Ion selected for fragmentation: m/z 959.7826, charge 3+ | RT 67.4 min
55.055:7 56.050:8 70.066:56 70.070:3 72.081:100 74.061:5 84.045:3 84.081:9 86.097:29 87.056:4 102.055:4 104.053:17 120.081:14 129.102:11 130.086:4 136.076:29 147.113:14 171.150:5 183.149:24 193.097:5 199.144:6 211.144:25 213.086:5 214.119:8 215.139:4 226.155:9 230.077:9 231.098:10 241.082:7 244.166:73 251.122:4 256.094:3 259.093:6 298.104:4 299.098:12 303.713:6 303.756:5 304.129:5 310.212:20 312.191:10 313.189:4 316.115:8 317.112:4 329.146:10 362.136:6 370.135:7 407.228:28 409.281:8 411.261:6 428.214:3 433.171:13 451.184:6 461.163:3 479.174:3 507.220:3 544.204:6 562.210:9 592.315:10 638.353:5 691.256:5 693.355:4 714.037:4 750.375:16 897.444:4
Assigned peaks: 147.113 -> y1 +K, 74.061 -> y1++, 244.166 -> y2 +P, 407.228 -> y3 +Y, 592.315 -> y5 +GQ, 693.355 -> y6 +T, 750.375 -> y7 +G, 897.444 -> y8 +F, 259.093 -> b2 +EE, 316.115 -> b3 +G, 479.174 -> b4 +Y, 129.102 -> y1-H2O, 130.086 -> y1-NH3, 226.155 -> y2-H2O, 241.082 -> b2-H2O, 298.104 -> b3-H2O, 461.163 -> b4-H2O, 562.210 -> b5-H2O, 691.256 -> b6-H2O, 102.055 -> a1, 231.098 -> a2, 451.184 -> a4, 171.150 -> int VV-CO, 183.149 -> int PI-CO, 199.144 -> int VV, 211.144 -> int PI, 214.119 -> int VN, 215.139 -> int IT, 230.077 -> int ND, 310.212 -> int PIV, 312.191 -> int ITP, 313.189 -> int VVN, 329.146 -> int VND, 362.136 -> int TEM, 409.281 -> int PIVV, 411.261 -> int TPIV, 428.214 -> int VVND, 638.353 -> int PIVVND, 70.066 -> immonium P, 72.081 -> immonium V, 84.045 -> immonium E-H2O, 84.081 -> immonium K-NH3, 86.097 -> immonium L/I, 87.056 -> immonium N, 104.053 -> immonium M, 120.081 -> immonium F, 136.076 -> immonium Y
First choice: EEGYTEMITPIVVNDSAMFGTGQYPK
Conf.: fairly high, 90%
Mods: none | Calculated mass: 2876.3248 Da | Mass error: +0.4 ppm | From protein: Serine--tRNA ligase (serS, A0A3F3H1T6) | Location: 196-221 | Organism: Fructobacillus tropaeoli | Order not fixed by the main ion series: T5-M18, G22-Q23

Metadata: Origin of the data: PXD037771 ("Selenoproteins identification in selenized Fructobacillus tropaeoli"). Sample organism: Fructobacillus tropaeoli. Sample conditions: strain: CRL 2034; material: cell-free extract; medium: MRSf; time: 24 h growth; extract: size-exclusion chromatography selenium peak fraction, trypsin digest. enzyme=trypsin. Instrument and fragmentation method: Q Exactive HF, HCD.